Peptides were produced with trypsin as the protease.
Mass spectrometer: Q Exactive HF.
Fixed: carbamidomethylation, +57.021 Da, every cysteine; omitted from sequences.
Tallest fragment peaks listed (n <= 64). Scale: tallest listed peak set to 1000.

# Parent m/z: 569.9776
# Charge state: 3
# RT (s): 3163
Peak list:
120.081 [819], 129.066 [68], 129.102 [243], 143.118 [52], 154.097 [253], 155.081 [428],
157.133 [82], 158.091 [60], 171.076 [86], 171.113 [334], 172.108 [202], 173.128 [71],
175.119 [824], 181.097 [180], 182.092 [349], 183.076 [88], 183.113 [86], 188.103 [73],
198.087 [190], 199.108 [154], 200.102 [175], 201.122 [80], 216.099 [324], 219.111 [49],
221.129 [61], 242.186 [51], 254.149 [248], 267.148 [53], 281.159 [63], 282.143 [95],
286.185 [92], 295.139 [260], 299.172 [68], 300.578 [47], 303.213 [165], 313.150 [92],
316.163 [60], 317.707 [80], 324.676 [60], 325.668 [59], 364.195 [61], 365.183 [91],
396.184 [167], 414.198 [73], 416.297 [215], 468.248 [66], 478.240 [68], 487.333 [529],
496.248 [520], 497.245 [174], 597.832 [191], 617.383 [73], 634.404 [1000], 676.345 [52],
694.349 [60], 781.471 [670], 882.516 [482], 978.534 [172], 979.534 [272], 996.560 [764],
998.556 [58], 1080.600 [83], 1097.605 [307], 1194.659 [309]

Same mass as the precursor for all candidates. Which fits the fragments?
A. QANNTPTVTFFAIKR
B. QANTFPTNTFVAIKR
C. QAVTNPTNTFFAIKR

Candidate C.

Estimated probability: 0.99
Interpreted peaks: 120.081 [Imm-F]; 143.118 [int AV-CO]; 158.091 [y_1-NH3]; 171.113 [int AV]; 172.108 [a_2]; 173.128 [int VT-CO]; 175.119 [y_1]; 181.097 [int PT-H2O]; 182.092 [b_2-H2O]; 183.076 [b_2-NH3]; 183.113 [int VT-H2O]; 188.103 [int TN-CO]; 198.087 [int TN-H2O]; 199.108 [int PT]; 200.102 [b_2]; 201.122 [int VT]; 216.099 [int TN]; 219.111 [int FA]; 242.186 [int IK]; 281.159 [b_3-H2O]; 282.143 [b_3-NH3]; 286.185 [y_2-NH3]; 295.139 [int TNP-H2O]; 299.172 [b_3]; 303.213 [y_2]; 313.150 [int TNP]; 317.707 [y_5++]; 414.198 [int TNPT]; 416.297 [y_3]; 487.333 [y_4]; 496.248 [b_5-H2O]; 597.832 [y_10++]; 617.383 [y_5-NH3]; 634.404 [y_5]; 694.349 [b_7-H2O]; 781.471 [y_6]; 882.516 [y_7]; 979.534 [y_8-NH3]; 996.560 [y_8]; 1097.605 [y_9]; 1194.659 [y_10]